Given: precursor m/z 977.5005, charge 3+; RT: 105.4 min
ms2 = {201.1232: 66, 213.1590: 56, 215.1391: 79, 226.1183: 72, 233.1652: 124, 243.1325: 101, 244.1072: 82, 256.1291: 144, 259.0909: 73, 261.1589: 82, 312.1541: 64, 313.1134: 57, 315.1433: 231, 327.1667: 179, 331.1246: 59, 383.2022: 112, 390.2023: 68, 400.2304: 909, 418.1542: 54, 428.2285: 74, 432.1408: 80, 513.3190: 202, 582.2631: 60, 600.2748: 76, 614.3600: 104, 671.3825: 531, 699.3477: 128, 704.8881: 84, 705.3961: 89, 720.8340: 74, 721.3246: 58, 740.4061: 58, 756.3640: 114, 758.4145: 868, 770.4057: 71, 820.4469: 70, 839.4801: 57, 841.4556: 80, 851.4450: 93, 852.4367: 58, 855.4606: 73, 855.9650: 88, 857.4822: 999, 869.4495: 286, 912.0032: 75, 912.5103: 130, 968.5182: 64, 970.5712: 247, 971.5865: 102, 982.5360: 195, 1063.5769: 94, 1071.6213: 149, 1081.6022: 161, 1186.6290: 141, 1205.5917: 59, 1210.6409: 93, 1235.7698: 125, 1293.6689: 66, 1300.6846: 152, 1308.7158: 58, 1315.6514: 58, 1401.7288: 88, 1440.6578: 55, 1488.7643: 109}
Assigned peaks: y3 +PQR 400.2304, y4 +L 513.3190, y5 +T 614.3600, y6 +G 671.3825, y7 +S 758.4145, y8 +V 857.4822, y9 +I 970.5712, y10 +T 1071.6213, y11 +D 1186.6290, y12 +N 1300.6846, y13 +T 1401.7288, y14 +S 1488.7643, b2 +WG 244.1072, b3 +A 315.1433, b4 +I 428.2285, b6 +GD 600.2748, b7 +V 699.3477, b8 +G 756.3640, b9 +I 869.4495, b10 +L 982.5360, b11 +V 1081.6022, b12 +E 1210.6409, y3-NH3 383.2022, y7-H2O 740.4061, y8-H2O 839.4801, b6-H2O 582.2631, b9-H2O 851.4450, b13-H2O 1293.6689, a9 841.4556, int(LV) 213.1590, int(TI) 215.1391, int(PQ) 226.1183, int(TND-H2O) 313.1134, int(TND) 331.1246, int(STND) 418.1542
Shortlist:
#1 WGAIGDVGILVETMSTNDTIVSGTLPQR, 98%
Mods: none
Molecular formula: C127H208N34O43S
Monoisotopic mass: 2929.4855 Da
Precursor error: -2.0 ppm
Cleavages seen: 22 of 27
From protein: Fatty acid synthase (FASN, P49327)
Position in protein: 2060-2087
Precursor neutral mass: 2929.480 Da
Peptide ends: one end was not made by the enzyme

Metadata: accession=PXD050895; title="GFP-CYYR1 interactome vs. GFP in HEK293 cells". Sample origin: Homo sapiens. Protease for the digest: trypsin. Instrument used: Q Exactive HF-X. Fragmentation used: HCD.